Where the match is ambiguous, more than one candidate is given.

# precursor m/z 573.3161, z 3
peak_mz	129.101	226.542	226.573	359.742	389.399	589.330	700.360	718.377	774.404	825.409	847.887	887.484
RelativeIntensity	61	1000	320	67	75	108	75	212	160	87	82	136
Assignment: SATKVTADIIEAGSNLK (probable)
Elemental formula: C73H128N20O27
Share of listed intensity explained: 32%
Bond coverage: 4 of 16
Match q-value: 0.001
Taxon: Fervidobacterium gondwanense
Order taken from the database: S1-D8, A12-K17
Identified fragments:
718.38,y7
774.40,b8
887.48,b9
589.33,y6
700.36,y7-H2O
129.10,y1-H2O

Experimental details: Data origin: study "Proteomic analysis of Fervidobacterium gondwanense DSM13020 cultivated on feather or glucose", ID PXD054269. The sample comes from Fervidobacterium gondwanense DSM 13020. Recorded for this sample: strain: DSM 13020; genome: CP126501. Cleavage enzyme: trypsin. Spectra from Orbitrap Exploris 480.